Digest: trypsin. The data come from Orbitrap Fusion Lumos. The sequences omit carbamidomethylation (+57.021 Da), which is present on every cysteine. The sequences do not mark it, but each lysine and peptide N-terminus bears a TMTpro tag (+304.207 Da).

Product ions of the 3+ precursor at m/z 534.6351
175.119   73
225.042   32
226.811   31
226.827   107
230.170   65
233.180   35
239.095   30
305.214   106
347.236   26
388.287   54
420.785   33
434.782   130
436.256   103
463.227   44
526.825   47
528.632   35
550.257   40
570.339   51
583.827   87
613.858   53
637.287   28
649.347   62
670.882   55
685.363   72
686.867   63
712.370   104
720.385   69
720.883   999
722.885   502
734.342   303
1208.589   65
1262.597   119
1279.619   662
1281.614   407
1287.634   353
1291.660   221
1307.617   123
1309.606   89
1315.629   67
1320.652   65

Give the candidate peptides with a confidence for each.
- MKPSSSNSR | 0.99

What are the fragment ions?
ion	m/z
y1	175.119
whole tag	305.214
b2²⁺	434.782
b1	436.256
y4	463.227
b4²⁺	526.825
prec-H2O³⁺	528.632
y5	550.257
b5²⁺	570.339
y8²⁺	583.827
b6²⁺	613.858
y6	637.287
b7²⁺	670.882
y7	734.342

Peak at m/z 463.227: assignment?
m/z 463.227 is due to y4, that is, the last 4 residues (SNSR), charge 1+.

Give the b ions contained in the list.
b1, b2, b4, b5, b6 and b7.

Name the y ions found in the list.
y1, y4, y5, y6, y7 and y8.